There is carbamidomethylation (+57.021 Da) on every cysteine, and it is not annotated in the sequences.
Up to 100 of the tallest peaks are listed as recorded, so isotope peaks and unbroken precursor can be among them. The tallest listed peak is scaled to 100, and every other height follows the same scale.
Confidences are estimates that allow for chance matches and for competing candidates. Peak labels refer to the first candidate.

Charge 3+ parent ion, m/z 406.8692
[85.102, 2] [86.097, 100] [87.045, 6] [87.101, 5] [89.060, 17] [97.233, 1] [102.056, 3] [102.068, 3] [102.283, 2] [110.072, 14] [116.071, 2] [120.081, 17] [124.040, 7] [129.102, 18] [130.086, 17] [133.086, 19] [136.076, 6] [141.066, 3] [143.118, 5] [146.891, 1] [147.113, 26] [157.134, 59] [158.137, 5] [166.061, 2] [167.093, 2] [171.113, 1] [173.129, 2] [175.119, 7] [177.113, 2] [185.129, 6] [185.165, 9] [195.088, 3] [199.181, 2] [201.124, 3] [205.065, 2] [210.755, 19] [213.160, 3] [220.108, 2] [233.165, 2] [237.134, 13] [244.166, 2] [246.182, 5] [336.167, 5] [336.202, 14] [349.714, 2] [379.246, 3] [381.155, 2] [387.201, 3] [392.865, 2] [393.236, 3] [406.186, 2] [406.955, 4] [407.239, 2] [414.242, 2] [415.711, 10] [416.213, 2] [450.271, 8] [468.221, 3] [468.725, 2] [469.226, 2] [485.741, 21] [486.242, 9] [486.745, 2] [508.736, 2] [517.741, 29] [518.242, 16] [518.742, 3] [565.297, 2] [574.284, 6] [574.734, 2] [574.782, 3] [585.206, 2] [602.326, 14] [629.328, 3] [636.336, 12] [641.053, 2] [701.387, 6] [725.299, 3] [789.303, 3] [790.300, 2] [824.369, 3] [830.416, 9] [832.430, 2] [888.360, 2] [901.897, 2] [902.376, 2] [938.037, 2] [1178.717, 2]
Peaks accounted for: 147.113 [y1 +K], 246.182 [y2 +V], 450.271 [y4 +GF], 565.297 [y5 +D], 636.336 [y6 +A], 387.201 [y7(2+) +H], 830.416 [y8 +G], 415.711 [y8(2+)], 517.741 [y10(2+) +GM(ox)], 574.284 [y11(2+) +L], 185.129 [b2 +AL], 129.102 [y1-H2O], 130.086 [y1-NH3], 485.741 [y10-CH4SO(2+)], 508.736 [y10-H2O(2+)], 157.134 [a2], 143.118 [int LG-CO], 167.093 [int GH-CO], 171.113 [int LG], 195.088 [int GH], 205.065 [int GM(ox)], 381.155 [int GHAD], 86.097 [Imm-L/I], 110.072 [Imm-H], 120.081 [Imm-F], 87.101 [Imm-L/I+i], 158.137 [a2+i], 416.213 [y8(2+)+i], 486.242 [y10-CH4SO(2+)+i], 486.745 [y10-CH4SO(2+)+2i], 518.242 [y10(2+)+i], 518.742 [y10(2+)+2i], 574.782 [y11(2+)+i]
Top hit: ALGM(ox)GHADGFVK [confident, 99%]
Mods: oxidation on M4 | Elemental formula: C53H83N15O16S | Error: -0.4 ppm | Bond coverage: 9 of 11 | Protein match: Dihydrolipoyl dehydrogenase (odhL, P52992) | Position in protein: 395-406 | Species: Cupriavidus necator | Neutral mass: 1217.586 Da | Order taken from the database: G3-M4, G9-F10

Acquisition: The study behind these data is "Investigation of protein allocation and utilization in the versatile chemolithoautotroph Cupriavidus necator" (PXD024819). Sample: Cupriavidus necator H16. Sample conditions: strain: H16 (DSM 428); genome: GCA_000009285.2; material: whole cells; setting: chemostat steady state; medium: minimal medium, ammonium limitation (fructose carbon source); dilution rate: 0.25 per hour. Proteins were cut into peptides with trypsin. Setup: Q Exactive HF, HCD.